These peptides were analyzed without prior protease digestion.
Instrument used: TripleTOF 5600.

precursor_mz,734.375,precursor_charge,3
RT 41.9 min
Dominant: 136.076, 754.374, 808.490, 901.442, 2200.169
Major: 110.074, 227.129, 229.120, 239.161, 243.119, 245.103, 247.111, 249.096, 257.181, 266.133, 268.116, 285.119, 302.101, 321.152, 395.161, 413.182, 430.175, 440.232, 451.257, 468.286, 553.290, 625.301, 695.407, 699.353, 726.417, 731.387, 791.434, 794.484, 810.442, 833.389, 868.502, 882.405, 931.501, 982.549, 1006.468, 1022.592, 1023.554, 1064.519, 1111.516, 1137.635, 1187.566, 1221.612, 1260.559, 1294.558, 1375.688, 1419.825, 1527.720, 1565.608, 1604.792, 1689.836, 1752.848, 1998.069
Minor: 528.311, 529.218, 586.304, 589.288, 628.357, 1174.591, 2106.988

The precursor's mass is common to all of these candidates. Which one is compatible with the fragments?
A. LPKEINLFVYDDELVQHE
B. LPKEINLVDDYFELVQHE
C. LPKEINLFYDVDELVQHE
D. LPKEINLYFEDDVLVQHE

B = LPKEINLVDDYFELVQHE. Matches (b and y ions) = 7 for A, 12 for B, 7 for C and 6 for D.

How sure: 0.99
Peak annotations: 110.074: imm. H, 136.076: imm. Y, 285.119: y2, 395.161: y3-H2O, 413.182: y3, 451.257: b4-NH3, 468.286: b4, 695.407: b6, 754.374: y6, 808.490: b7, 901.442: y7, 1022.592: b9, 1064.519: y8, 1137.635: b10, 1294.558: y10, 1689.836: b14